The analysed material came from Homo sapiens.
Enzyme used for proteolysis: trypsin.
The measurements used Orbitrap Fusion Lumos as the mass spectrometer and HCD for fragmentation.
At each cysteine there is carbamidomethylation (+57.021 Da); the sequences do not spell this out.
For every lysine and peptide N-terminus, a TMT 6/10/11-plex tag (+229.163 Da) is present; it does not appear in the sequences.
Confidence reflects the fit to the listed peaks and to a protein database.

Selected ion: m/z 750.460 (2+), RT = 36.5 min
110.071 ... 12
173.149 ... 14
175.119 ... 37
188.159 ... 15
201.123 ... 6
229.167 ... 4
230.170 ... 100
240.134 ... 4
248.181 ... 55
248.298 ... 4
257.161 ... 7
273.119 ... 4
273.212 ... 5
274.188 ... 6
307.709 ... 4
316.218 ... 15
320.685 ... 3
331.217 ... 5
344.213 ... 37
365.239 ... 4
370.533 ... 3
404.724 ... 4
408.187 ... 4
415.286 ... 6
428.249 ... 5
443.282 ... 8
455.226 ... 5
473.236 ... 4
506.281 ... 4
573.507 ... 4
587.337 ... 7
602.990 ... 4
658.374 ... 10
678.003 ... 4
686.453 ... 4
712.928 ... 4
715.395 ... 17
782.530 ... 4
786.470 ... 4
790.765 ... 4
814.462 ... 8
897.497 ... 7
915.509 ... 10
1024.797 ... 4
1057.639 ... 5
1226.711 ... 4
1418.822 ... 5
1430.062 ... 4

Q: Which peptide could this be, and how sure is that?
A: NVGSAGVTVVIVR, probability 99%

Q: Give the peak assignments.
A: cleaved tag (230.170), y1 (175.119), b1 (344.213), b6 (715.395), a1 (316.218), b8 (915.509), b5 (658.374), b2 (443.282), b7 (814.462), b8-H2O (897.497), y2-NH3 (257.161), b4 (587.337), a2 (415.286), y2 (274.188), y11 (1057.639), a7 (786.470), y6 (686.453), internal-GSAG (273.119)